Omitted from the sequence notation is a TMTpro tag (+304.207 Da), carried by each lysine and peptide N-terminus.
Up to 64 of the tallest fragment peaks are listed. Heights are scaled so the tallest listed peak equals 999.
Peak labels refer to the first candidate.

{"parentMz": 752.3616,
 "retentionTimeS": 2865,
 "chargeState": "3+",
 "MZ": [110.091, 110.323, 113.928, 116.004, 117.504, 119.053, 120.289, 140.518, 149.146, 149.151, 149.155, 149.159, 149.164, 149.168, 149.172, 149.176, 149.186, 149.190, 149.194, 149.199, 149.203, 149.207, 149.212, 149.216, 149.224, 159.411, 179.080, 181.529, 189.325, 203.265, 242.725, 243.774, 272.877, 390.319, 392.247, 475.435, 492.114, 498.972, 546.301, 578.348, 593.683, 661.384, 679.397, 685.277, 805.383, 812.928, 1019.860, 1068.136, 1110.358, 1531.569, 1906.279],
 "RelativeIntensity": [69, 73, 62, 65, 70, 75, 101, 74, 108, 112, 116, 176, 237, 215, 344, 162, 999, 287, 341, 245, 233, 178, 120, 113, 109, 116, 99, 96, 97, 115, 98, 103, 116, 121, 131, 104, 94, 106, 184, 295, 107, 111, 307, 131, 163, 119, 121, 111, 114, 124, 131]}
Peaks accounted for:
546.301	y6
805.383	y9
392.247	b1
578.348	b3
679.397	b4
661.384	b4-H2O
Best candidate: SVSTPSEAGSQDSGDGAVGSR, 0.90
Modified residues: only the fixed ones
Elemental formula: C83[13C]7H148N26[15N]2O39
Precursor error: -0.2 ppm
Explained intensity: 15%
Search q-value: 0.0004

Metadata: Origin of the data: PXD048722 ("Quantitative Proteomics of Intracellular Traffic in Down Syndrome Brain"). Sample origin: Mus musculus. Sample details: strain: Ts65Dn x B6C3F1 offspring; material: cerebral cortex synaptic fraction; extract: Triton-insoluble synaptic fraction. The digestion used trypsin. The experiment used Orbitrap Fusion as its mass spectrometer.